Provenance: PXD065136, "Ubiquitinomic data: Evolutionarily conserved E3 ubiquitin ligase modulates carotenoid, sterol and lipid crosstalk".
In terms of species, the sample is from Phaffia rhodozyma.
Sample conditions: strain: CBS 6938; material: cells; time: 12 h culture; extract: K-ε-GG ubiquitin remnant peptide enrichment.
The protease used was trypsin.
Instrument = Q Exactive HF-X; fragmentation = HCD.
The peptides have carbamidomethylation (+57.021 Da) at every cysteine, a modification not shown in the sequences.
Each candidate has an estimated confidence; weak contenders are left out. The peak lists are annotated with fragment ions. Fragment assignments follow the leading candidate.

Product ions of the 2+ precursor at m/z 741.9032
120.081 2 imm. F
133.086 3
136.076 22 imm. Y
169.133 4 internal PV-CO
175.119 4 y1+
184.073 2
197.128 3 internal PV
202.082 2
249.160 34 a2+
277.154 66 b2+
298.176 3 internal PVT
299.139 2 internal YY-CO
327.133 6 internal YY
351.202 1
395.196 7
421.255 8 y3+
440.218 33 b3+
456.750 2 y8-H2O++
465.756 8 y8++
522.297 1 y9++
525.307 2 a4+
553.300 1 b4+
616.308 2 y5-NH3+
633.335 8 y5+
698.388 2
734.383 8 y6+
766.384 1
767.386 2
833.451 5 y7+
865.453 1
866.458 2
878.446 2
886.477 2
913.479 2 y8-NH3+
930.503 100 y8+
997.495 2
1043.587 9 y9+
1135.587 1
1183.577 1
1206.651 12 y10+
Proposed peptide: IYYLPVTPDFVR
Est. probability: 99%
Modified residues: none | Formula: C73H107N15O18 | Backbone bonds with an ion: 8 of 11 | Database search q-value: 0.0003 | Source protein: Ammonium-dependent carbamoyl phosphate synthetase (A0A0F7SR08) | Position in protein: 614-625 | Neutral mass: 1481.792 Da | Order not shown by the fragments: I1-Y2, P8-D9, F10-V11